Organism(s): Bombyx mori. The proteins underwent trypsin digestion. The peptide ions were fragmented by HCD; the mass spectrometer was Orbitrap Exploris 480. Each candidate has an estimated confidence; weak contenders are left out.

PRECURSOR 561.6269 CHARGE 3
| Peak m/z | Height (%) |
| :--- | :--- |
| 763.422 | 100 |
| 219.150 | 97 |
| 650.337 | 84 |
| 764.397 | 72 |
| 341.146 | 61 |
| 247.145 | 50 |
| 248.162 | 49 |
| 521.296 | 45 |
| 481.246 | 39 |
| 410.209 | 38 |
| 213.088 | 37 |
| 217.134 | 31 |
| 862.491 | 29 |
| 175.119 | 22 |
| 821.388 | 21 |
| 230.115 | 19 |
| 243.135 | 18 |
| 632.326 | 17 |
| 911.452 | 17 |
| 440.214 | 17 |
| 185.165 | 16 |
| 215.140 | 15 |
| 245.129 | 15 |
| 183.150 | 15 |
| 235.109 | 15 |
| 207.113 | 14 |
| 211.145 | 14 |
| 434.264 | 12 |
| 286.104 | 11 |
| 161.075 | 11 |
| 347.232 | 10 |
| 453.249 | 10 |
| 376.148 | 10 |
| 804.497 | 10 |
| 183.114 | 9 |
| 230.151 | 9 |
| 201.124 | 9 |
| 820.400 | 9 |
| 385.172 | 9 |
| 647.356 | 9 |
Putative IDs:
- FVYAPDQVIESSVTK (near certain)
Mods: none; Chemical formula: C77H119N17O25; Calculated monoisotopic mass: 1681.8563 Da; Explained intensity: 74%; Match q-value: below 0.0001; Neutral mass: 1681.859 Da
Annotated peaks:
763.422: y_7
219.150: a_2
650.337: y_6
341.146: internal PDQ
247.145: b_2
248.162: y_2
521.296: y_5
481.246: b_4
410.209: b_3
213.088: internal PD
862.491: y_8
821.388: b_7
243.135: internal IE
632.326: y_6-18
440.214: internal PDQV
215.140: internal IE-28
235.109: internal YA
207.113: internal YA-28
434.264: y_4
347.232: y_3
453.249: a_4
183.114: internal VT-18
230.151: y_2-18
201.124: internal VT